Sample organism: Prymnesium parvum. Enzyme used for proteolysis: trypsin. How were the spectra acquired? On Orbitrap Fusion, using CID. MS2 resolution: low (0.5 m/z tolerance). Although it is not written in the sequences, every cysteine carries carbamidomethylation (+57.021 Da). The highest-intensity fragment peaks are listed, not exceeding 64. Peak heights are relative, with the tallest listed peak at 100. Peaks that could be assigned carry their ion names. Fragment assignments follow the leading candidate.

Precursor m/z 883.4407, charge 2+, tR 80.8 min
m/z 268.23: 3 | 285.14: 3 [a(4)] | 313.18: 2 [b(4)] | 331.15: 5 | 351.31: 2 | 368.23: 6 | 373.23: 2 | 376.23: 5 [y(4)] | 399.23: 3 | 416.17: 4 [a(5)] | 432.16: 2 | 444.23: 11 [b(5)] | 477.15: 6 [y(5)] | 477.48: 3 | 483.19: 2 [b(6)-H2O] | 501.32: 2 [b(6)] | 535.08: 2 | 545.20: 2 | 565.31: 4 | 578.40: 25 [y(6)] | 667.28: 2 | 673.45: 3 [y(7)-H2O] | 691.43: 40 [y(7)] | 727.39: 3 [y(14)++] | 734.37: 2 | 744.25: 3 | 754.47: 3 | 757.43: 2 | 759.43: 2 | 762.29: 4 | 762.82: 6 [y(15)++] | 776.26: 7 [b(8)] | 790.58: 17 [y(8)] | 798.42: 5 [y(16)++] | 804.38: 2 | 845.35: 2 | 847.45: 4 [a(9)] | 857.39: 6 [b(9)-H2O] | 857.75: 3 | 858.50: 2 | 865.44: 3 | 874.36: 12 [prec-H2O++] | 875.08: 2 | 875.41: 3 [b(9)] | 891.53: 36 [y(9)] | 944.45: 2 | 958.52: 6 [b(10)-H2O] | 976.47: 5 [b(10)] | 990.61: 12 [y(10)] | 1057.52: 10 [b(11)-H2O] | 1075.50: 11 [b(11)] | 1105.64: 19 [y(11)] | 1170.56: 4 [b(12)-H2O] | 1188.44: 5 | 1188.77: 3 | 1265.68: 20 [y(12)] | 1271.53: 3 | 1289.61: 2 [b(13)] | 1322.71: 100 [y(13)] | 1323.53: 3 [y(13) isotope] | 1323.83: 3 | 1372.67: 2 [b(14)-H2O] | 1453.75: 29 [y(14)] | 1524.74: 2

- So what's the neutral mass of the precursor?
  1764.867 Da [(m/z − 1.00728) × 2].

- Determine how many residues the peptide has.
  18 residues long.

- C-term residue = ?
  It is lysine (K).

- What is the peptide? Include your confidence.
  IGAAMGCDVTVLTTSAAK
Certainty: 0.99

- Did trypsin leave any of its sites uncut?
  Missed sites: 0.